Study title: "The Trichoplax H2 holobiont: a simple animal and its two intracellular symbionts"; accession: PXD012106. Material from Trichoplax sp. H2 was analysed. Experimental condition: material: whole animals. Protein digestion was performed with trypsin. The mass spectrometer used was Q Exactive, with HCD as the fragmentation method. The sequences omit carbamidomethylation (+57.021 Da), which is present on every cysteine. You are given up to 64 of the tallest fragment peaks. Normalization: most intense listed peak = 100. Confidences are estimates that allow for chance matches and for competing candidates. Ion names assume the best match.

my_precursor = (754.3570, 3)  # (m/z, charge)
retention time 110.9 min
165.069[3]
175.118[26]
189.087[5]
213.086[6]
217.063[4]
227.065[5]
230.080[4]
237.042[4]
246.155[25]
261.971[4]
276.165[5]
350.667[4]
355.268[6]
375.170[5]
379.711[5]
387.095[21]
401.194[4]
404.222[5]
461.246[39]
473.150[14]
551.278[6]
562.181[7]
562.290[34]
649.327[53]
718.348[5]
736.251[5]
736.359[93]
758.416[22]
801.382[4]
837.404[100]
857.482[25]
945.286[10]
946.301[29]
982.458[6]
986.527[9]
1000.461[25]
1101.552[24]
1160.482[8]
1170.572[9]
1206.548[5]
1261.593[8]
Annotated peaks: [(837.40, "y8"), (736.36, "y7"), (649.33, "y6"), (461.25, "y4"), (562.29, "y5"), (175.12, "y1"), (857.48, "b8"), (1000.46, "y9"), (1101.55, "b10"), (758.42, "b7"), (986.53, "b9"), (1160.48, "y10"), (1261.59, "b11"), (551.28, "b10++"), (355.27, "b3"), (982.46, "y9-H2O"), (404.22, "y3"), (276.17, "y2"), (718.35, "y7-H2O"), (375.17, "M(ox)AGV internal"), (379.71, "b7++"), (189.09, "TS internal")]
Match: KLLQM(ox)AGVEDCYTSSTGQTR
Confidence: very strong
Other possibilities: none found
Mods: oxidation on M5
Formula: C92H153N27O35S2
Monoisotopic mass: 2260.0464 Da
Mass error: +1.2 ppm
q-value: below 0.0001
Observed mass: 2260.049 Da
Residues the ladder does not order: K1-L3, Q4-G7